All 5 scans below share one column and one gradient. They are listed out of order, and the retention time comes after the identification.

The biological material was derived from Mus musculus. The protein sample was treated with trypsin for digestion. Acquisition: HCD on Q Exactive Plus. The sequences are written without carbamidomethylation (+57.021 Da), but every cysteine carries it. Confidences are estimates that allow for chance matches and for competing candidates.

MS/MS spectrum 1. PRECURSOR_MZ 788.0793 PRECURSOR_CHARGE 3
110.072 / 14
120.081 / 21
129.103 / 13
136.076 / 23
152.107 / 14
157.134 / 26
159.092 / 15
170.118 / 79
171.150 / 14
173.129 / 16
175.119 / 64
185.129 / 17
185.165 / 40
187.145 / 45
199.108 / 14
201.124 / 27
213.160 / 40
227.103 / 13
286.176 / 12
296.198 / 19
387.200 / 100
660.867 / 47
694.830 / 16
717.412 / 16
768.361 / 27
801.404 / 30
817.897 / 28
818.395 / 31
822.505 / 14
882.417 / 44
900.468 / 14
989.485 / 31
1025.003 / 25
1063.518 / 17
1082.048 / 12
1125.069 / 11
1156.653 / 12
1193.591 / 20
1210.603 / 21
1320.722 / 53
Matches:
#1 ISLAK[hydroxyisobutyryl]EVFGETLNESRDPDR (prob. 90%)
Fragment ions: 120.081 Imm-F; 173.129 a2; 175.119 y1; 201.124 b2; 296.198 b3-H2O; 387.200 y3; 694.830 y12 2+; 768.361 y13 2+; 817.897 y14 2+; 818.395 y14 2+ iso1; 882.417 y15 2+; 989.485 y16 2+; 1025.003 y17 2+; 1125.069 y19 2+
RT (min): 38.2

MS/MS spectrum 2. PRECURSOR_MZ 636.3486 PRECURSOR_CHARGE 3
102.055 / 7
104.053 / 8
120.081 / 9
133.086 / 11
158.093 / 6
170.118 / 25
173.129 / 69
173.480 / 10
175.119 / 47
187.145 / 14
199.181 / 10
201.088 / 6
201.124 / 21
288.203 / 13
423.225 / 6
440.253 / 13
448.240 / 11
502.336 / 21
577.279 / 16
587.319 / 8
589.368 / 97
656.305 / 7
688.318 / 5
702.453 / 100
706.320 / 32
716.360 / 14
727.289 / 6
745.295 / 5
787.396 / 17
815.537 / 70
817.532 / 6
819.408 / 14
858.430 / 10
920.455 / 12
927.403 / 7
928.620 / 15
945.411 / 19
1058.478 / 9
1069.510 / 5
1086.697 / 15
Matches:
#1 SLGGGTGSGM[Oxidation]GTLLISK[hydroxyisobutyryl]IR (prob. 90%)
Fragment ions: 104.053 Imm-M; 158.093 y1-NH3; 173.129 a2; 175.119 y1; 201.124 b2; 288.203 y2; 502.336 y3; 589.368 y4; 656.305 b9-H2O; 702.453 y5; 815.537 y6; 928.620 y7; 1086.697 y9
RT (min): 42.5

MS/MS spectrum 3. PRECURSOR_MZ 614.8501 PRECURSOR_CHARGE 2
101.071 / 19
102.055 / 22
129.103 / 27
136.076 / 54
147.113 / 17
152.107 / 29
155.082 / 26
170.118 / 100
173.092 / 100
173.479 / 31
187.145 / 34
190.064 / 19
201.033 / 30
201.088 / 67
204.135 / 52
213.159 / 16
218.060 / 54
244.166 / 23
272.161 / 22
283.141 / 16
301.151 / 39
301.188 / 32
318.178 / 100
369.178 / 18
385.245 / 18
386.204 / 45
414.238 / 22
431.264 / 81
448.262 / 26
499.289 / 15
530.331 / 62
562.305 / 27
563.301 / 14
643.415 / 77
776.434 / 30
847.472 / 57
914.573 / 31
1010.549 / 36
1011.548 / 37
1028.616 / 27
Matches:
#1 AENGK[hydroxyisobutyryl]LVINGK (prob. 90%)
Fragment ions: 102.055 Imm-E; 129.103 y1-H2O; 147.113 y1; 173.092 a2; 201.088 b2; 204.135 y2; 213.159 int. LV; 244.166 int. GK[hydroxyisobutyryl]-CO; 272.161 int. GK[hydroxyisobutyryl]; 301.151 y3-NH3; 318.178 y3; 385.245 int. GK[hydroxyisobutyryl]L; 386.204 int. NGK[hydroxyisobutyryl]; 414.238 y4-NH3; 431.264 y4; 499.289 int. NGK[hydroxyisobutyryl]L; 530.331 y5; 643.415 y6; 914.573 y8; 1028.616 y9
RT (min): 17.6

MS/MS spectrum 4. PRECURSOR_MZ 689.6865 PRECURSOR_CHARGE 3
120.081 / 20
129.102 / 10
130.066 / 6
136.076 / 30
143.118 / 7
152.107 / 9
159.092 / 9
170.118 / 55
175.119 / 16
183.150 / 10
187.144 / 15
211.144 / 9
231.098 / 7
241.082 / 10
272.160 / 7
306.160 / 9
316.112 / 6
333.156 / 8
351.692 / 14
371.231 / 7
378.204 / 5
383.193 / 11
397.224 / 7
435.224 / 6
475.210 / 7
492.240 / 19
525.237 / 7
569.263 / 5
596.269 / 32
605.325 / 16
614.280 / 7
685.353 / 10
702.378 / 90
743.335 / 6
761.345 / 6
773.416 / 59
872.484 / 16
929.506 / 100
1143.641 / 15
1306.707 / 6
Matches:
#1 EEGLNAFYK[hydroxyisobutyryl]GVAPLWMR (prob. 90%)
Fragment ions: 120.081 Imm-F; 136.076 Imm-Y; 159.092 Imm-W; 175.119 y1; 183.150 int. PL-CO; 211.144 int. PL; 231.098 a2; 241.082 b2-H2O; 272.160 int. K[hydroxyisobutyryl]G; 306.160 y2; 316.112 b3; 333.156 int. NAF; 351.692 y5 2+; 371.231 int. K[hydroxyisobutyryl]GV; 378.204 int. YK[hydroxyisobutyryl]; 397.224 int. PLW; 435.224 int. YK[hydroxyisobutyryl]G; 475.210 y3-NH3; 492.240 y3; 525.237 b5-H2O; 596.269 b6-H2O; 605.325 y4; 614.280 b6; 685.353 y5-NH3; 702.378 y5; 743.335 b7-H2O; 761.345 b7; 773.416 y6; 872.484 y7; 929.506 y8; 1143.641 y9; 1306.707 y10
RT (min): 48.3

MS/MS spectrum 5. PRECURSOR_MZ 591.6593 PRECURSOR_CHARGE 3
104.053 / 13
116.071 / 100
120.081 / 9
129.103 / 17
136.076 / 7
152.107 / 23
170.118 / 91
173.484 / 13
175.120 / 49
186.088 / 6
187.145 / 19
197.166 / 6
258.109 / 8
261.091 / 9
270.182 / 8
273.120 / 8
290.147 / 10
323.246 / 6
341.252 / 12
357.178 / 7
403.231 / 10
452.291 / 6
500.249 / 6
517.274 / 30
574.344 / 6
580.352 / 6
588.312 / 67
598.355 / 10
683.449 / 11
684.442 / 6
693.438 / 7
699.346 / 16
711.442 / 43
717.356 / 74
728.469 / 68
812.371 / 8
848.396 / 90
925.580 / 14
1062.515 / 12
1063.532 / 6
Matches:
#1 KLVEQLK[hydroxyisobutyryl]MEANIDR (prob. 90%)
Fragment ions: 104.053 Imm-M; 175.120 y1; 186.088 int. AN; 258.109 int. EQ; 261.091 int. ME; 273.120 y2-NH3; 290.147 y2; 323.246 b3-H2O; 341.252 b3; 357.178 int. VEQ; 403.231 y3; 452.291 b4-H2O; 500.249 y4-NH3; 517.274 y4; 580.352 b5-H2O; 588.312 y5; 598.355 b5; 683.449 a6; 693.438 b6-H2O; 699.346 y6-H2O; 711.442 b6; 717.356 y6; 848.396 y7; 925.580 b7
RT (min): 27.0